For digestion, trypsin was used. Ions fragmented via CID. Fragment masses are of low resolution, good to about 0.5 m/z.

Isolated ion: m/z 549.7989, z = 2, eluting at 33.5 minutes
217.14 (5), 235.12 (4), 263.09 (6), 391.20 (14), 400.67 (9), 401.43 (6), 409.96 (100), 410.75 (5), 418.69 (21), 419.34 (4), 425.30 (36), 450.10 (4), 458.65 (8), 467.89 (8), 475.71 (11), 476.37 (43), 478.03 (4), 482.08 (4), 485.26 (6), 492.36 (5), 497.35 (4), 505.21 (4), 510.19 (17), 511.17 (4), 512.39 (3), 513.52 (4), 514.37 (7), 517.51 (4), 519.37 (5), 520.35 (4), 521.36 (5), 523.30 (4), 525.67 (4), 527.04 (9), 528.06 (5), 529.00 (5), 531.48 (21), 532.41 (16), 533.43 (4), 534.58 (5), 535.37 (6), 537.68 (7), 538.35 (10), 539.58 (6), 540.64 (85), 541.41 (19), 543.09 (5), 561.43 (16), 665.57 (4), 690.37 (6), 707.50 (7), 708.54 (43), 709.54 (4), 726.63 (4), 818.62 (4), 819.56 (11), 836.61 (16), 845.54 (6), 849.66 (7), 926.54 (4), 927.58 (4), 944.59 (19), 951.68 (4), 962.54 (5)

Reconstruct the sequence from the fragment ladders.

The precursor ion (m/z 549.7989, charge 2+) has a neutral mass of 1097.583 Da.

y series, read from the C-terminus, beginning at water plus a proton (19.018):
y? 425.30: +406.28 = an unassigned stretch
y? 561.43: +136.13 = an unassigned stretch
y? 708.54: +147.11 = F
y? 836.61: +128.07 = K/Q
y? 951.68: +115.07 = D
From the final y ion to the full peptide (MH+): 146.91 = F

The b ladder begins at 1.007 (a proton) and is read from the N-terminus:
b? 391.20: +390.19 = an unassigned stretch
b? 538.35: +147.15 = F
b? 845.54: +307.19 = a gap that fits C(+57.02) + F, or C(+57.02) + M(+15.99) (order open)
b? 944.59: +99.05 = V
From the last b ion to the whole peptide (MH+ - H2O): 135.99 = an unassigned stretch

b 845.54 plus y 425.30 differs from the neutral mass plus two protons by 171.24 = a gap that fits G + N (order open)

Reading, N- to C-terminus: FD(K/Q)F<gap 136.13><gap 171.24>V<gap 135.99> (unresolved stretches are given as masses).

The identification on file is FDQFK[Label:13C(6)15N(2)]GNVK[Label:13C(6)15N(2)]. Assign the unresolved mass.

- K[Label:13C(6)15N(2)]: calculated 136.109, observed 136.13
- GN: calculated 171.064, observed 171.24
- K[Label:13C(6)15N(2)]: calculated 136.109, observed 135.99
The peptide's calculated mass is 1097.584 Da.

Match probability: 99%
Peak identities:
prec-18(2+): 540.64
y8(2+): 476.37
y6: 708.54
y4: 425.30
b8: 944.59
y5: 561.43
y7: 836.61
b3: 391.20
y7-17: 819.56
b4: 538.35
b7: 845.54
b4-17: 521.36
y7-18: 818.62
y8: 951.68
a2: 235.12
y6 iso1: 709.54
b8-18: 926.54